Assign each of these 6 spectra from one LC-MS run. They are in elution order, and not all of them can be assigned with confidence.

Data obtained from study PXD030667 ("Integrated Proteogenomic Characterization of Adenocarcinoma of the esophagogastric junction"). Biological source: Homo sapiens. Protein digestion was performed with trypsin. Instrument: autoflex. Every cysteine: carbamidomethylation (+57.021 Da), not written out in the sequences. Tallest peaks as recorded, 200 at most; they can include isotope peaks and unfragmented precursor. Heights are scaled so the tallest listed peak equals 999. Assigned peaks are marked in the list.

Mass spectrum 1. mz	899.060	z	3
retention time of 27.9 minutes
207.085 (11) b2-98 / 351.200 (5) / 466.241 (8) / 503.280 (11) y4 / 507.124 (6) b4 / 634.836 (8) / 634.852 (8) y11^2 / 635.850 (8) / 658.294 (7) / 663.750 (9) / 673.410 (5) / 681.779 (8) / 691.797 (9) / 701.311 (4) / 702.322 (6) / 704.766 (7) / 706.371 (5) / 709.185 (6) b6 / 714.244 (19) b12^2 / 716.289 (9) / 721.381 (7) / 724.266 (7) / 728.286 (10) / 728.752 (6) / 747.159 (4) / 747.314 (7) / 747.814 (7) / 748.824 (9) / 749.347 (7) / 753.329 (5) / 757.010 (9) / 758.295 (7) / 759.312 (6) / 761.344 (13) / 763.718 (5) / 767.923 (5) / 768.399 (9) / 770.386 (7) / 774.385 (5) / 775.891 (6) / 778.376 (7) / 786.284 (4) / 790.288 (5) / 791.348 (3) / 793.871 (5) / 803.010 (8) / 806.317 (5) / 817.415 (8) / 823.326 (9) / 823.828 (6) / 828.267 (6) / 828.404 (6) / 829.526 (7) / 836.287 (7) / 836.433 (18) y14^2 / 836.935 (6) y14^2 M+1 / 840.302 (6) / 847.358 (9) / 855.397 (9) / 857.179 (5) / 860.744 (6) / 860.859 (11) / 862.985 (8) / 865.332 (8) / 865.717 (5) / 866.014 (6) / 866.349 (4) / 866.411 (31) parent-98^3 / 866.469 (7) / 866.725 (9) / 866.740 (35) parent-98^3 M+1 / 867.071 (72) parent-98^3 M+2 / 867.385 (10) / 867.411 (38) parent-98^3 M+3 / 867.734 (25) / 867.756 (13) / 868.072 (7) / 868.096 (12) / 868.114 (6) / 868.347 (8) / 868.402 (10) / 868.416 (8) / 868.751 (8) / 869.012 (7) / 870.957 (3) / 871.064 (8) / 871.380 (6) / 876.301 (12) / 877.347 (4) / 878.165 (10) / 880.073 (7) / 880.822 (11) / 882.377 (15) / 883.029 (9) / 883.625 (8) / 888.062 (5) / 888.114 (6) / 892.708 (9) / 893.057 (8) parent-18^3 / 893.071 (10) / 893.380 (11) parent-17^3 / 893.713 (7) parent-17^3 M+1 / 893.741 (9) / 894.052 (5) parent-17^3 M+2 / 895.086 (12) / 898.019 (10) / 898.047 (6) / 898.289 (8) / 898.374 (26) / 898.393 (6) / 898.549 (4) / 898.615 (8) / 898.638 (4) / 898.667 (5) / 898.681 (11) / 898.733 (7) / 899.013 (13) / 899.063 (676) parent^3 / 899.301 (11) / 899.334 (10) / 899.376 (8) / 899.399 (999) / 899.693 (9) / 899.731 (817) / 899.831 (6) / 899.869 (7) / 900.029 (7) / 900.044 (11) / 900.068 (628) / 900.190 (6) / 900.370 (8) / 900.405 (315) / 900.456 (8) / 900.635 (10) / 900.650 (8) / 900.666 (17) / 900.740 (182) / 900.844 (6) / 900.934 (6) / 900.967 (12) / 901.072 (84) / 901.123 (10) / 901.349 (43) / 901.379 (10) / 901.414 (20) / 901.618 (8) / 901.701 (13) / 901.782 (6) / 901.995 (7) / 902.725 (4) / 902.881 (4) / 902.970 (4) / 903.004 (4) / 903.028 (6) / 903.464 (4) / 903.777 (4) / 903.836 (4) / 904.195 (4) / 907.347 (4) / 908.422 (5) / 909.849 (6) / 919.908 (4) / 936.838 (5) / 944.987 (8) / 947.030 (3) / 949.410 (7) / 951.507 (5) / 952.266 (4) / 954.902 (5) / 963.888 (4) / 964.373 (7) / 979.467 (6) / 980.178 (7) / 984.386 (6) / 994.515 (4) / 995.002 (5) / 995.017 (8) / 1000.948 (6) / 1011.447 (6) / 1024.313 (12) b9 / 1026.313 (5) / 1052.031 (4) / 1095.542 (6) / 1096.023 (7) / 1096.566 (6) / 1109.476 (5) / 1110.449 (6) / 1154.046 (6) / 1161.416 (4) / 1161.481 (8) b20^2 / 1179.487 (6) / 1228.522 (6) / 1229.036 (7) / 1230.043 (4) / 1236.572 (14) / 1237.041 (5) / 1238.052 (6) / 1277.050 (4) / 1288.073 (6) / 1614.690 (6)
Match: S(+79.97)HSDSDLSDHHEPICKPGLELNK, probability 85%
Share of listed intensity explained: 19%; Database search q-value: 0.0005

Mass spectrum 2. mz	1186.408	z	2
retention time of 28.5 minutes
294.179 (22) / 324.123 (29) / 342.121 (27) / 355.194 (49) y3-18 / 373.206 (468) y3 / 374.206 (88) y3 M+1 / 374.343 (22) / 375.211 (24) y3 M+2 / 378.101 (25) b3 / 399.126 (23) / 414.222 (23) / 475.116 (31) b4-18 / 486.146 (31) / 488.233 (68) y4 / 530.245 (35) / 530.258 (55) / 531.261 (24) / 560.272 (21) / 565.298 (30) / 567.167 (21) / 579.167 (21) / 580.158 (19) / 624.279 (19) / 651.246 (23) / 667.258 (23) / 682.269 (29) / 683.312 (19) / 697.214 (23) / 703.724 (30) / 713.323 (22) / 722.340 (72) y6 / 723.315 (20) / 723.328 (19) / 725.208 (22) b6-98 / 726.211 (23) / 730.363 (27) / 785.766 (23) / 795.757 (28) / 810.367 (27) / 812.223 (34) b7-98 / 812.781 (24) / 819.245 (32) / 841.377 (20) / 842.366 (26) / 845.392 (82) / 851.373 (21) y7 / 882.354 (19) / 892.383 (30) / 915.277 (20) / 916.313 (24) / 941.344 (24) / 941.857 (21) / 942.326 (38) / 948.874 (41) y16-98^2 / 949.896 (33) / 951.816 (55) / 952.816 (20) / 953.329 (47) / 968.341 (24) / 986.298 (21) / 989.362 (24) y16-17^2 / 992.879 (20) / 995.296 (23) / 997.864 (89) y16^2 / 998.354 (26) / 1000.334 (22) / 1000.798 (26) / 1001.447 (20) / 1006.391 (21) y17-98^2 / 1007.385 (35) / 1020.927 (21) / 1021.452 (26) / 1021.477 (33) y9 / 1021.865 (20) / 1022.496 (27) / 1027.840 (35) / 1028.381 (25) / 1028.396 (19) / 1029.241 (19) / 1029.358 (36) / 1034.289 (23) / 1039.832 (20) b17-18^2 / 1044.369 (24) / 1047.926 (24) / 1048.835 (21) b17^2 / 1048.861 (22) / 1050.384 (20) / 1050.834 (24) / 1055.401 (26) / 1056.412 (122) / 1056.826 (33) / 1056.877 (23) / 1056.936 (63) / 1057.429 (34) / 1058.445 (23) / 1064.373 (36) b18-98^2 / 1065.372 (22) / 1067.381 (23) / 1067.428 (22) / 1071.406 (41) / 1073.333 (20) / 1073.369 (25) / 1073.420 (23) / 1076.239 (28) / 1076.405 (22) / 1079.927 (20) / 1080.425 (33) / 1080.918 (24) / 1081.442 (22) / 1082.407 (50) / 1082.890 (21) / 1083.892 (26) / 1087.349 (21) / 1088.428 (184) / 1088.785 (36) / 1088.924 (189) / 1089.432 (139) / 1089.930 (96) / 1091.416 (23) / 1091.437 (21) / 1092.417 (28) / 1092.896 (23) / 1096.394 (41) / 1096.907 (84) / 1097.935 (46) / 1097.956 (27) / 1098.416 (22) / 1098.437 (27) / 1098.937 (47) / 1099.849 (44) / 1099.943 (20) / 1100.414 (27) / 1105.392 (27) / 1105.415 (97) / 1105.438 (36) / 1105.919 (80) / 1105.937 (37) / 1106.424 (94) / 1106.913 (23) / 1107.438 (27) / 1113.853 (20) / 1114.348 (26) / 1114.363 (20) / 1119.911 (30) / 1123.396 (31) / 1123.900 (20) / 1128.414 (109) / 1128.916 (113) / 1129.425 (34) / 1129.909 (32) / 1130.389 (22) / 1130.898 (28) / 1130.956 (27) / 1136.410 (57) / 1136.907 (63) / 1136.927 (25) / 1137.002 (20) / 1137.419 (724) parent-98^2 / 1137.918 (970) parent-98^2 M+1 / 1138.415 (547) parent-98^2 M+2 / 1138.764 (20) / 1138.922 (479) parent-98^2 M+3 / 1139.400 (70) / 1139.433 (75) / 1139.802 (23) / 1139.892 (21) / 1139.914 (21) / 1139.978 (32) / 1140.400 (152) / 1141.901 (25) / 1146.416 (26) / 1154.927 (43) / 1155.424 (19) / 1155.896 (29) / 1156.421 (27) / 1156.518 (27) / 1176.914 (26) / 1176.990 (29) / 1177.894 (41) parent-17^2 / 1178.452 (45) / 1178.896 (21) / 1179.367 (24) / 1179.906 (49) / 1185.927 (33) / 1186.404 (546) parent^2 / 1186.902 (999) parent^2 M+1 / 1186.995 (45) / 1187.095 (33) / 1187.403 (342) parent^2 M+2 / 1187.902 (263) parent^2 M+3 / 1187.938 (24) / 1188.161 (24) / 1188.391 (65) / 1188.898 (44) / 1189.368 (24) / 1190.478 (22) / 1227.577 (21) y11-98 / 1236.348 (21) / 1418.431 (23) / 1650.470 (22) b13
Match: M(+15.99)DDDS(+79.97)YSHHS(+79.97)GLEYADPEK, probability 35%; alternatively M(+15.99)DDDSYS(+79.97)HHS(+79.97)GLEYADPEK, probability 25%; alternatively M(+15.99)DDDSY(+79.97)SHHS(+79.97)GLEYADPEK, probability 10%; alternatively M(+15.99)DDDS(+79.97)YS(+79.97)HHSGLEYADPEK, probability 10%

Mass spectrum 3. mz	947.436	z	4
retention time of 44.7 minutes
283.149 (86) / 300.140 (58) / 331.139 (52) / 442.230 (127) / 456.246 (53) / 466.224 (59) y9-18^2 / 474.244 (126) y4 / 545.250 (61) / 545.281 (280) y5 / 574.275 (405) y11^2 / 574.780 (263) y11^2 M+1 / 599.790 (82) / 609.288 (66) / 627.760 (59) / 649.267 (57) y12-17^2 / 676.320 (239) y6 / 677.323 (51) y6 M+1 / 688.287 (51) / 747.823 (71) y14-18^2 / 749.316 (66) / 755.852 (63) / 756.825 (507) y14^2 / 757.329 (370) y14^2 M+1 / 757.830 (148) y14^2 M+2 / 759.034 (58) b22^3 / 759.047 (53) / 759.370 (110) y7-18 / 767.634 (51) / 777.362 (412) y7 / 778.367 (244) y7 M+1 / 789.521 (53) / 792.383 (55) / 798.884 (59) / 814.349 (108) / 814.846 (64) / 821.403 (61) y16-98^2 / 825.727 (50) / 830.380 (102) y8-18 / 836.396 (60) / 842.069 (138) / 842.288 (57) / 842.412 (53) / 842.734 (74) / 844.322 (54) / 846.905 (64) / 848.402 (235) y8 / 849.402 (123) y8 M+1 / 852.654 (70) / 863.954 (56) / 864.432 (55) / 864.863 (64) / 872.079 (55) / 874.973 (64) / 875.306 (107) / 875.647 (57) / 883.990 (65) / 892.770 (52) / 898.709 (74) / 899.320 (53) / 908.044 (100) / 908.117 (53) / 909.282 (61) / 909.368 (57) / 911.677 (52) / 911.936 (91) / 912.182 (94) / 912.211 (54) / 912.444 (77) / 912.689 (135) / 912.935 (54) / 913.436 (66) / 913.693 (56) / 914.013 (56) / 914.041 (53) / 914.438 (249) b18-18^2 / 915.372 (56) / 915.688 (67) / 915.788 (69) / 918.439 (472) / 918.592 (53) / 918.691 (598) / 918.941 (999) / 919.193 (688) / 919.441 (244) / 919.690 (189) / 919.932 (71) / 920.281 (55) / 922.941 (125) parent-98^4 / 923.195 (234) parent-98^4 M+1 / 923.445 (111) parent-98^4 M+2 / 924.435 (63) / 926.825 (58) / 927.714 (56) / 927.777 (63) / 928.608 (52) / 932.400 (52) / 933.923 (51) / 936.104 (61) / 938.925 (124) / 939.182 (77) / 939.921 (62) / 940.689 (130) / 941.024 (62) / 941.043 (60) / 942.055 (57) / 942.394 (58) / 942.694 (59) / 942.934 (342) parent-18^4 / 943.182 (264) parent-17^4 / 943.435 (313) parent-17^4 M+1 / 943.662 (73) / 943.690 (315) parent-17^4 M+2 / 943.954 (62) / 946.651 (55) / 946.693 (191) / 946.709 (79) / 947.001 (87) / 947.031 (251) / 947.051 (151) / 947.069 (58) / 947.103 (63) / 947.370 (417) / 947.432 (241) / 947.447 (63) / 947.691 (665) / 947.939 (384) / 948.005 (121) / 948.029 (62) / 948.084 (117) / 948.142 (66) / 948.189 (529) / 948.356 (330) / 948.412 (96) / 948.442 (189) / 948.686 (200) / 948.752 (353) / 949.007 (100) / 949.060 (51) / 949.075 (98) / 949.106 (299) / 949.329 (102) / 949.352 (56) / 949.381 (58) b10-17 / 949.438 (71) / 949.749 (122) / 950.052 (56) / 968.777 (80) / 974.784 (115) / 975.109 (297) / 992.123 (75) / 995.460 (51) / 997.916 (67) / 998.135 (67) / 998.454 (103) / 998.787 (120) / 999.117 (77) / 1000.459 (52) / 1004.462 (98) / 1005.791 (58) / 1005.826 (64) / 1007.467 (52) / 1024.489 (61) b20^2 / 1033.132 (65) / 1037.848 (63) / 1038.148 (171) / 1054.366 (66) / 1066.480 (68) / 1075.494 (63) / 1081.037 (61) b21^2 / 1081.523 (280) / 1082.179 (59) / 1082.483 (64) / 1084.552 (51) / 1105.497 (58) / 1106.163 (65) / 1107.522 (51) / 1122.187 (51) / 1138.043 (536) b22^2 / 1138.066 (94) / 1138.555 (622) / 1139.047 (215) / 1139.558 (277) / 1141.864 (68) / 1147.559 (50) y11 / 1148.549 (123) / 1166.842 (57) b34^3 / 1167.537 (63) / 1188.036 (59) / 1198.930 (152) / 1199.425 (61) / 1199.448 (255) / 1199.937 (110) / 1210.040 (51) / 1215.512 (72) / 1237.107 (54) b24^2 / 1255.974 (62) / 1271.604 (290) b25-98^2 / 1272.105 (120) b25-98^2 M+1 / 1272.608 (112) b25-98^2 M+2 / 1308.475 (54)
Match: (-17.03)-QHSNPGHAGPFPVVSVHNTTINPTS(+79.97)PTTATMANANR, probability 65%; alternatively (-17.03)-QHS(+79.97)NPGHAGPFPVVSVHNTTINPTSPTTATMANANR, probability 10%; alternatively (-17.03)-QHSNPGHAGPFPVVSVHNTTINPTSPTT(+79.97)ATMANANR, probability 5%

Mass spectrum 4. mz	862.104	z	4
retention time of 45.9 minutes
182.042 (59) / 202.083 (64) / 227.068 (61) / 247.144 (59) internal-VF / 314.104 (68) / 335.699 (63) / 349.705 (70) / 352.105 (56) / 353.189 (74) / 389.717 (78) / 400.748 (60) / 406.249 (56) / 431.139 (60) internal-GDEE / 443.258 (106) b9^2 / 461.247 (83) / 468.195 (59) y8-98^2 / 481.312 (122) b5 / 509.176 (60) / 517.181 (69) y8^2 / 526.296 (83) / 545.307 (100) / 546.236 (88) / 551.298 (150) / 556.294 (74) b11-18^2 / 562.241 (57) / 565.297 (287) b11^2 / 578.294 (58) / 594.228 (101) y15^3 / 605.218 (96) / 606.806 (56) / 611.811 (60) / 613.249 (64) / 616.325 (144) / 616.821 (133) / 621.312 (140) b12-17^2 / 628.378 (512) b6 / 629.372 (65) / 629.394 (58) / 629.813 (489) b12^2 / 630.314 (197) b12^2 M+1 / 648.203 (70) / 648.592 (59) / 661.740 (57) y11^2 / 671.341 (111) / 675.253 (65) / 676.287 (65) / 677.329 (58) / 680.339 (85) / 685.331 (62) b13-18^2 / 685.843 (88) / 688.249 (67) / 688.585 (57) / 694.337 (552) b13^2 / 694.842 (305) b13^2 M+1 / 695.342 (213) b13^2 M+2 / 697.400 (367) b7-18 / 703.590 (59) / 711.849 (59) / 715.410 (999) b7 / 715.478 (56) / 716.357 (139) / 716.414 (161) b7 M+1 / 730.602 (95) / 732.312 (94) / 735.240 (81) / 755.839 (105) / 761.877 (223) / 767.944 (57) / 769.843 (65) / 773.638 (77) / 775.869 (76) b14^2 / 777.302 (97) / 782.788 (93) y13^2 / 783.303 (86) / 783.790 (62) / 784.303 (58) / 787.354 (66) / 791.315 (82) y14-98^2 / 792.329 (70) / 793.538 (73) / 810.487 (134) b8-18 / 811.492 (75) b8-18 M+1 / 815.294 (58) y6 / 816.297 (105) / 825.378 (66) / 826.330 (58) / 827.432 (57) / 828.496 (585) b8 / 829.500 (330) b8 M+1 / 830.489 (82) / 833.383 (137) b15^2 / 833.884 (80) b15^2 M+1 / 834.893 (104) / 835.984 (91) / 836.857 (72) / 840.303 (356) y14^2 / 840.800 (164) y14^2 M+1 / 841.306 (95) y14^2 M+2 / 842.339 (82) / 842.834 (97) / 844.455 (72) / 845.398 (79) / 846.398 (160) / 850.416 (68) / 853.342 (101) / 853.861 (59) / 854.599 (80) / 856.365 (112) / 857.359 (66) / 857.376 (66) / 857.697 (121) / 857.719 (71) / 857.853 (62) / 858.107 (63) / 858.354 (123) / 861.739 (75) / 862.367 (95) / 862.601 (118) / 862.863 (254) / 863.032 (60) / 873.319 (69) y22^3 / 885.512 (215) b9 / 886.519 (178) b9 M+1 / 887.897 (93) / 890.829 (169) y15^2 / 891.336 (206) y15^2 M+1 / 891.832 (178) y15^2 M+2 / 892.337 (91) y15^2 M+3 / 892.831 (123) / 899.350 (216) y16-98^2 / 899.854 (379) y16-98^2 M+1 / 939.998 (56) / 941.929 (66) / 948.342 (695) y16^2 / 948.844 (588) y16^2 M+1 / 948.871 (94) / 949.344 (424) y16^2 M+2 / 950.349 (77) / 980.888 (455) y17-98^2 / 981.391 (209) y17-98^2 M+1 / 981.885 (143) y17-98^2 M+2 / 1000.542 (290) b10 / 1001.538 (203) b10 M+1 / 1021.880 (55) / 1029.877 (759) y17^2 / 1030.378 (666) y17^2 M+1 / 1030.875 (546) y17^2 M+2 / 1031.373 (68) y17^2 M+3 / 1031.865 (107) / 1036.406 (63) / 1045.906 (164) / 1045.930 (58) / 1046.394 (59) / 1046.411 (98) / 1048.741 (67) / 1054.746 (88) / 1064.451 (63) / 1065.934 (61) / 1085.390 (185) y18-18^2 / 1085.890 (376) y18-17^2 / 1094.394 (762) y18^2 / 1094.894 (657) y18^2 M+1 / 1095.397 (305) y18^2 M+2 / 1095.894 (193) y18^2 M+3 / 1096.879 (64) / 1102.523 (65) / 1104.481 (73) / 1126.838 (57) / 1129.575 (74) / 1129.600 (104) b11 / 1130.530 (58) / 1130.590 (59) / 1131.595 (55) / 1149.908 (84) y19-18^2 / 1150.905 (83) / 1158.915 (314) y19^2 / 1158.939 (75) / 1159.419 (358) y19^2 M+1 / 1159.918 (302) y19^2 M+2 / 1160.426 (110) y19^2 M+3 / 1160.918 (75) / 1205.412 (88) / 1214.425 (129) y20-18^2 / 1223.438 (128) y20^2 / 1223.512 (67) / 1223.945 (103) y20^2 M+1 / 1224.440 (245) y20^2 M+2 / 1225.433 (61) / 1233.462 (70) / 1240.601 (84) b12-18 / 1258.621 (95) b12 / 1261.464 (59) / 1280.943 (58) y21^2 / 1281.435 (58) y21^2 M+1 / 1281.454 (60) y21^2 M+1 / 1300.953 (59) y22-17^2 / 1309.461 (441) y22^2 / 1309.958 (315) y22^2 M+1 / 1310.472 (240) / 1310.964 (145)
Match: GVKPVFSIGDEEEYDTDEIDSSSMS(+79.97)DDDRK, probability 25%; alternatively GVKPVFSIGDEEEYDTDEIDS(+79.97)SSMSDDDRK, probability 25%; alternatively GVKPVFSIGDEEEYDTDEIDSSS(+79.97)MSDDDRK, probability 25%; alternatively GVKPVFSIGDEEEYDTDEIDSS(+79.97)SMSDDDRK, probability 15%

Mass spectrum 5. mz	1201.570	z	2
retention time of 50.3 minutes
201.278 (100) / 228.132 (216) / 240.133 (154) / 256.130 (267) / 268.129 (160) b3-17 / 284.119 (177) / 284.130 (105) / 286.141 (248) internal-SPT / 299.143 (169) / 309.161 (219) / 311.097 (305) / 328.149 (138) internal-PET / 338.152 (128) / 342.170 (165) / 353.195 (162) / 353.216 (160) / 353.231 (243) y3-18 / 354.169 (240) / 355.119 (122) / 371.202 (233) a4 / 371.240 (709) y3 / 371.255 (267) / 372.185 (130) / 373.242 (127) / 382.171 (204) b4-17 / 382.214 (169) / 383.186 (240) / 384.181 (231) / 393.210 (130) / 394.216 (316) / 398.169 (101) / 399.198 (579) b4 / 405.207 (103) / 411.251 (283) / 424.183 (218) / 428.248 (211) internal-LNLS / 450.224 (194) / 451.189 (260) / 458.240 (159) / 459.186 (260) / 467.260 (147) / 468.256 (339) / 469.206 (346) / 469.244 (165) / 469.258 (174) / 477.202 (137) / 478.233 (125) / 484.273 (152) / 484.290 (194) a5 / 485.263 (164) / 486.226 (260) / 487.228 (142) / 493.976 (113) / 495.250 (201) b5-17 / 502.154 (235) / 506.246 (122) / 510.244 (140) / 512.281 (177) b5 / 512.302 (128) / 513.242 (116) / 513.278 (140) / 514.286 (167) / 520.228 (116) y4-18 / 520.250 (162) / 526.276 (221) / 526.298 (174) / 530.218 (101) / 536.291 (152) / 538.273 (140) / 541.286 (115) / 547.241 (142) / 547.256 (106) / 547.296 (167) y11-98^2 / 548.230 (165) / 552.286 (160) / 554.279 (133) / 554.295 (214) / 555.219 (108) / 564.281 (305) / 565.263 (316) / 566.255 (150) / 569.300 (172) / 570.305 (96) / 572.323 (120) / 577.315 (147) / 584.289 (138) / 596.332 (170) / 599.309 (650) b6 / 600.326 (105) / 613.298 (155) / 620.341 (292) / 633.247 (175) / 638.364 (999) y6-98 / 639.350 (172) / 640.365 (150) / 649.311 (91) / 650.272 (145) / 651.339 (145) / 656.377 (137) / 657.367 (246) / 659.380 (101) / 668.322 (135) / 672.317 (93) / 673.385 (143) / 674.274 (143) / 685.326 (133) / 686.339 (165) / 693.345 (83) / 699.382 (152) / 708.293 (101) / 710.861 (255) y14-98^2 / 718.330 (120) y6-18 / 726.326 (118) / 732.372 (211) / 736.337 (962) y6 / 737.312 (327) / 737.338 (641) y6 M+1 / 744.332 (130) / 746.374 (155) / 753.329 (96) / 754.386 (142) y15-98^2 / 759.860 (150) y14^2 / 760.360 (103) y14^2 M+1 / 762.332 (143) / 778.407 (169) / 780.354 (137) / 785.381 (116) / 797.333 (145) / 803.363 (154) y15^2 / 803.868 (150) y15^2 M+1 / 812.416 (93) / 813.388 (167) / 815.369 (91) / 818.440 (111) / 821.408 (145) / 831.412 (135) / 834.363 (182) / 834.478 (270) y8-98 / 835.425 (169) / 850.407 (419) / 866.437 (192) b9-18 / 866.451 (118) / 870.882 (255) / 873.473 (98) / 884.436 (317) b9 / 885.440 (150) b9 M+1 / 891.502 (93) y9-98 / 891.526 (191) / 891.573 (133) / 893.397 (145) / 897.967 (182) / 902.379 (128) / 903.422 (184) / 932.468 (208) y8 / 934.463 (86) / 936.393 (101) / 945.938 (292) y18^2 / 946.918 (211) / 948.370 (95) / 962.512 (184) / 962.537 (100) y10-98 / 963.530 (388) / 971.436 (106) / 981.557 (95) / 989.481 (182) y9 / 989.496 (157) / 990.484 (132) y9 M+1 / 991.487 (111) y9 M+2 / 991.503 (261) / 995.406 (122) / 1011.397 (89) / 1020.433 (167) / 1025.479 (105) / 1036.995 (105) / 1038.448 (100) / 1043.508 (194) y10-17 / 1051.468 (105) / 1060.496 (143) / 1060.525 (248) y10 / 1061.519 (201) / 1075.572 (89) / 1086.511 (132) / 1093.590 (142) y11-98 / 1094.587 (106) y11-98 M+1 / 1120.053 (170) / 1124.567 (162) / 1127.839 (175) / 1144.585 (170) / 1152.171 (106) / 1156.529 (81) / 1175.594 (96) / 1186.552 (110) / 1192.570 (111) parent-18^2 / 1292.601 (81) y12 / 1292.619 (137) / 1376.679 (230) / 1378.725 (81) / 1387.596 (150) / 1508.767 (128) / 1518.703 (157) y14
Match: GNLNLSPTSPETMAGPVPTS(+79.97)PVR, probability 95%
Share of listed intensity explained: 30%

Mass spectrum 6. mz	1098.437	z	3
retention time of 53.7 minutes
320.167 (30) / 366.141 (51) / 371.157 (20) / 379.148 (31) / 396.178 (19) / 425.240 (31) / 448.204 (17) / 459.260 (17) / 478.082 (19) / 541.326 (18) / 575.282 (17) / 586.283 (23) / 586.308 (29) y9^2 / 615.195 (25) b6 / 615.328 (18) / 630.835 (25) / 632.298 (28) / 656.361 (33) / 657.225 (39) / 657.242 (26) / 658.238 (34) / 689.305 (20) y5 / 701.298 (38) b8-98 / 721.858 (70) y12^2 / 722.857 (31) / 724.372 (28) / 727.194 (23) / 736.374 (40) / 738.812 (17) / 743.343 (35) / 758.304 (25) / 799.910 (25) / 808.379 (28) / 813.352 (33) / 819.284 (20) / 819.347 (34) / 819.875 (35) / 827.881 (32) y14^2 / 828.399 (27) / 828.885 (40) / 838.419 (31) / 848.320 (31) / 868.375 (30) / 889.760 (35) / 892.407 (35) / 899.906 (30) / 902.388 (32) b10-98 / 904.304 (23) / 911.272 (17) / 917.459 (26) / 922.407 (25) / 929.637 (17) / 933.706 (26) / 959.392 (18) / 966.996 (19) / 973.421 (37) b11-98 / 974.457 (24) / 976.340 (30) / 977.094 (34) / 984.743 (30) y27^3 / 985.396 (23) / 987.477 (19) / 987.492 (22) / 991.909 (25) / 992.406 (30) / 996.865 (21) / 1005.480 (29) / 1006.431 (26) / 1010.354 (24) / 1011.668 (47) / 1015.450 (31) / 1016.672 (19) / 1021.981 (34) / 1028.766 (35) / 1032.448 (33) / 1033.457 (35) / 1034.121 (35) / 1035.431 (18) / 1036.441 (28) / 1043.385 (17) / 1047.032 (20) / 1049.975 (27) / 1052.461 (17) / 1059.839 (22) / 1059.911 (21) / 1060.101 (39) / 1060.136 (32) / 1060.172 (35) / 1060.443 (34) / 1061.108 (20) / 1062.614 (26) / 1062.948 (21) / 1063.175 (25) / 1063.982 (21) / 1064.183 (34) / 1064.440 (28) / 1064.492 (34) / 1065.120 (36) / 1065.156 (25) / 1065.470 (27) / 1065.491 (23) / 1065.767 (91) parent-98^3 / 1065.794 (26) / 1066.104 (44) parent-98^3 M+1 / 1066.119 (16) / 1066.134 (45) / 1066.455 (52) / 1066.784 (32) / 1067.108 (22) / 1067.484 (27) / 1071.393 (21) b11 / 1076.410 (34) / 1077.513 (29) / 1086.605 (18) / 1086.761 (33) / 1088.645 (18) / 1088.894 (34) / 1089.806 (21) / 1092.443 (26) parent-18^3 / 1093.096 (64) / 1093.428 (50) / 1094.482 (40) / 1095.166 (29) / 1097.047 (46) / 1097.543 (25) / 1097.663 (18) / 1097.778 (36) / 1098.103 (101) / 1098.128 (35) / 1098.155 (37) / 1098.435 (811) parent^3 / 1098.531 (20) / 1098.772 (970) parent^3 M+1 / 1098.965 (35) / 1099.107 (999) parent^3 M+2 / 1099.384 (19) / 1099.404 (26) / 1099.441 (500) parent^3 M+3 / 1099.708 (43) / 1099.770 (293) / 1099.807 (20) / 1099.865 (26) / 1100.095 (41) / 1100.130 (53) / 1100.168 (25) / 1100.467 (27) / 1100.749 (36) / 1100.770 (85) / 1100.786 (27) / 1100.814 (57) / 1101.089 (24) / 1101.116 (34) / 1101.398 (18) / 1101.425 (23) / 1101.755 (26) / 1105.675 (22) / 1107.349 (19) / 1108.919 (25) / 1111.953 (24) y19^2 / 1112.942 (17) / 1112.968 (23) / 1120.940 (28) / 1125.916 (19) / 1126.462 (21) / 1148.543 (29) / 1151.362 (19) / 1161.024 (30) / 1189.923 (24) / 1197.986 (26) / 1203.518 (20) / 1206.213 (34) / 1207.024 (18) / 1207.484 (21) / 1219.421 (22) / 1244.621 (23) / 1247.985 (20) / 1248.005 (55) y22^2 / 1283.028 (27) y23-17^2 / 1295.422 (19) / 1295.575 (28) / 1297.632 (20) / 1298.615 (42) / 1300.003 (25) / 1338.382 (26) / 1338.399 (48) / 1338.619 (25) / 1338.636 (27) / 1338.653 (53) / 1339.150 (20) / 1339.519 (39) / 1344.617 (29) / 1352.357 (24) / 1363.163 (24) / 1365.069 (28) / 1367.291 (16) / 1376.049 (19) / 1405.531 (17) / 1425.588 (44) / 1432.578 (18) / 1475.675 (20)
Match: S(+79.97)SSSVSPSSNAPGSCS(+79.97)PDGVDQQLLDDFHR, probability 20%; alternatively SSSSVS(+79.97)PSSNAPGSCS(+79.97)PDGVDQQLLDDFHR, probability 15%; alternatively S(+79.97)SSSVSPSSNAPGS(+79.97)CSPDGVDQQLLDDFHR, probability 5%